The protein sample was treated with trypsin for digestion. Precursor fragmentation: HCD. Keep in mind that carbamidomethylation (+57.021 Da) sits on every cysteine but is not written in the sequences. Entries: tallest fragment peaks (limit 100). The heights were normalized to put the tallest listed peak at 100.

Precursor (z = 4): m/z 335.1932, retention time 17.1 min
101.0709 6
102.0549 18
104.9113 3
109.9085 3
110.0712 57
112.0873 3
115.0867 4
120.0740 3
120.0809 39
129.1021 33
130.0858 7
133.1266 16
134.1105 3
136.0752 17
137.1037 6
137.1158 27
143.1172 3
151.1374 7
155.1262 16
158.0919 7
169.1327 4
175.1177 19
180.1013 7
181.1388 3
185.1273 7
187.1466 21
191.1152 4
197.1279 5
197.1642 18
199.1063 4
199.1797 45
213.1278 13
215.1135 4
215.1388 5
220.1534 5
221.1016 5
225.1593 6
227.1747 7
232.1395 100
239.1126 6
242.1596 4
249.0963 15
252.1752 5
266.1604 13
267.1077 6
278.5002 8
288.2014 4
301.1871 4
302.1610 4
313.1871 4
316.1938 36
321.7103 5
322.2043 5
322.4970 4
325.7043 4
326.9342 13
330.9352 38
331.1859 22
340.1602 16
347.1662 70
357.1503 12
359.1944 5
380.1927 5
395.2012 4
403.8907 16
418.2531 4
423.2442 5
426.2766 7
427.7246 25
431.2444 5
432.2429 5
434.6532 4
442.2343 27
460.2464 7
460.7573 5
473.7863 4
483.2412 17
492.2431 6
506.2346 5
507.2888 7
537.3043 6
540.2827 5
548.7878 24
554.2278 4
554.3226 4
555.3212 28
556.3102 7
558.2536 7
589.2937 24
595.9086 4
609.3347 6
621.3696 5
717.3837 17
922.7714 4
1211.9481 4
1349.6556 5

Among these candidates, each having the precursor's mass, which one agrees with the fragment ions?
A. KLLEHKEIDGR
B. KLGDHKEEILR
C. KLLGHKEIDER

Option A: KLLEHKEIDGR. Number of matched b and y ions: 12 for A, 4 for B and 5 for C.

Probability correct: 0.99
Peak annotations: 175.1177 is y1 +R, 232.1395 is y2 +G, 347.1662 is y3 +D, 460.2464 is y4 +I, 589.2937 is y5 +E, 717.3837 is y6 +K, 359.1944 is y6(2+), 427.7246 is y7(2+) +H, 492.2431 is y8(2+) +E, 548.7878 is y9(2+) +L, 403.8907 is y10(3+) +L, 621.3696 is b5, 158.0919 is y1-NH3, 215.1135 is y2-NH3, 442.2343 is y4-H2O, 483.2412 is y8-H2O(2+), 540.2827 is y9-NH3(2+), 225.1593 is b2-NH3, 169.1327 is b3-H2O(2+), 431.2444 is b7-NH3(2+), 330.9352 is prec-NH3(4+), 199.1797 is internal-LL-CO, 227.1747 is internal-LL, 239.1126 is internal-EH-CO, 249.0963 is internal-EH-H2O, 266.1604 is internal-HK, 267.1077 is internal-EH, 380.1927 is internal-LEH, 395.2012 is internal-EHK, 102.0549 is E immonium, 110.0712 is H immonium, 112.0873 is R-NH3 immonium, 331.1859 is prec-NH3(4+) iso1